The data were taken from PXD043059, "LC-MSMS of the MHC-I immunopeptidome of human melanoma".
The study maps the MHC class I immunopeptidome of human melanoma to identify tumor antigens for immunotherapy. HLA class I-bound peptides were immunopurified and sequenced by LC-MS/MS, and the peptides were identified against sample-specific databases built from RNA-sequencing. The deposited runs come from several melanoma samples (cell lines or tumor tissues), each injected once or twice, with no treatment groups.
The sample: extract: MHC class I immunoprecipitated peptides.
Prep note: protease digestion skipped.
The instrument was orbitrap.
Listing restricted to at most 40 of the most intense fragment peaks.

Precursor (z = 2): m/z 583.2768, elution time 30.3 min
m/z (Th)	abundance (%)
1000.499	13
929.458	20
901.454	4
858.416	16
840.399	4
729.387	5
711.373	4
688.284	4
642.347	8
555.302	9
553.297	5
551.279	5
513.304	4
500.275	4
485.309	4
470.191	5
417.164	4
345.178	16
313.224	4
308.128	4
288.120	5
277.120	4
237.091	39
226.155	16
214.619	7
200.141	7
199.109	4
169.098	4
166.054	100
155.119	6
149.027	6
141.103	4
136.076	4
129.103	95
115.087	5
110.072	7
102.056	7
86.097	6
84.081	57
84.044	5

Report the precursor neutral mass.
Using (m/z − 1.00728) × 2, the mass is 1164.539 Da.

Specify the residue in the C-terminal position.
Methionine, M.

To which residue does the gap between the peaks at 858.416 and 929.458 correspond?
They sit 71.042 apart, and that matches alanine (A) (residue mass 71.037).

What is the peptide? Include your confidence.
KLAEAESEAAM[Oxidation] (high, 99%)

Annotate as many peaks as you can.
mz,ion
166.054,y1
84.081,immonium K-NH3
237.091,y2
929.458,b9
858.416,b8
1000.499,b10
642.347,b6
102.056,immonium E
86.097,immonium L/I
84.044,immonium E-H2O
551.279,prec-CH4SO²⁺
288.120,int. AES
308.128,y3
513.304,b5
313.224,b3
711.373,b7-H2O
485.309,a5
417.164,int. EAES

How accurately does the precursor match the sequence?
Calculation gives m/z 583.2739, hence an error of +5.0 ppm.

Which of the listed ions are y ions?
y1, y2 and y3.